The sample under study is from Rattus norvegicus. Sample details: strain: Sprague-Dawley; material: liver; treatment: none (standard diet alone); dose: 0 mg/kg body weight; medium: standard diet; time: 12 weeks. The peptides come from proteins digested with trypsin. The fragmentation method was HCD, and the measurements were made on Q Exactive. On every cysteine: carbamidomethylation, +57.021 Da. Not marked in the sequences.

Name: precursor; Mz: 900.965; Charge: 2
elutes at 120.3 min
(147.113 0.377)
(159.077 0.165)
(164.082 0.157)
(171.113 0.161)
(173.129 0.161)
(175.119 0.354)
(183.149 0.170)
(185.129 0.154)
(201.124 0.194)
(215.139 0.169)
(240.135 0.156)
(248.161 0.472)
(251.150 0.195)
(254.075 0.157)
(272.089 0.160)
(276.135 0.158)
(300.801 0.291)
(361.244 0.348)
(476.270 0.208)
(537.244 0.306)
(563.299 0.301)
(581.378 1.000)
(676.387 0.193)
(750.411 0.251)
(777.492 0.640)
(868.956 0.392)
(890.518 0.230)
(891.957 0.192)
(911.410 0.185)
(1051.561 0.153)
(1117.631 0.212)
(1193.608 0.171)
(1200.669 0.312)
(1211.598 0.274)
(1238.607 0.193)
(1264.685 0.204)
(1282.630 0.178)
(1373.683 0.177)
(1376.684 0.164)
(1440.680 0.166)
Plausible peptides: {"N(+0.98)GGLGHM(+15.99)NITLLSDLTK": 0.90}
Calculated monoisotopic mass: 1799.9087 Da
Explained intensity: 41%
Cleavages seen: 9 of 16
Taxon: Rattus norvegicus
Observed mass: 1799.915 Da
Stretches of unproven order: N1-H6, N8-I9, T10-L11
Annotation:
  147.113 y_1
  248.161 y_2
  361.244 y_3
  476.270 y_4
  537.244 b_6
  563.299 y_5
  676.387 y_6
  868.956 parent-CH4SO++
  890.518 y_8
  891.957 parent-H2O++
  911.410 b_9
  1117.631 y_10
  1238.607 b_12
  1264.685 y_11
  1376.684 b_14-CH4SO
  1440.680 b_14